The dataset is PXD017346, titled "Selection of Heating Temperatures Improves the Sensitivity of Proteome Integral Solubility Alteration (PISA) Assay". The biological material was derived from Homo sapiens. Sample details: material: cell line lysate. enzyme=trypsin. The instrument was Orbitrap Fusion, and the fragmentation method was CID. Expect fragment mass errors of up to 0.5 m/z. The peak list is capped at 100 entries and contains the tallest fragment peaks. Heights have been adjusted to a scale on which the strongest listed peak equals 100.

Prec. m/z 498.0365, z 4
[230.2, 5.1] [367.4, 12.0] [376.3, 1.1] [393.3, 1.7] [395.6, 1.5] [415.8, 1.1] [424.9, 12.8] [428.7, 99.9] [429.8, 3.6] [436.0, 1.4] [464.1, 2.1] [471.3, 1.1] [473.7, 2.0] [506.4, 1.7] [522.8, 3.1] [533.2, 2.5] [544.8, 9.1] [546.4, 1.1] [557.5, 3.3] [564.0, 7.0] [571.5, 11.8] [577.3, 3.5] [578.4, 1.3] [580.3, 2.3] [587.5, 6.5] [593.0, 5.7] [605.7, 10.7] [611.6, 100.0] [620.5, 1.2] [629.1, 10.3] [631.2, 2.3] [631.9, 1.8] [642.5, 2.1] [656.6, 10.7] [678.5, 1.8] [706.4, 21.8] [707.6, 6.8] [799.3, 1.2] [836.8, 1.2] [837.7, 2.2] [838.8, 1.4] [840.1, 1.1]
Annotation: 367.4: y2²⁺ +K(tmt)K(tmt) | 424.9: y3²⁺ +D | 557.5: y6²⁺ +AGD(na) | 593.0: y7²⁺ +A | 642.5: y8²⁺ +V | 428.7: y8³⁺ | 533.2: y11³⁺ +LAE | 577.3: b3 +(tmt)-YLA | 706.4: b4 +E | 571.5: b9²⁺ | 629.1: b10²⁺ +D | 578.4: b3 isotope | 707.6: b4 isotope
Candidate peptides: {"(tmt)-YLAEVAAGDDK(tmt)K(tmt) with a sodium ion in place of a proton (+21.982 Da) (unlocalised)": "90%"}
Protein match: 14-3-3 protein zeta/delta (YWHAZ, P63104) | Residues: 128-139 | Taxon: Homo sapiens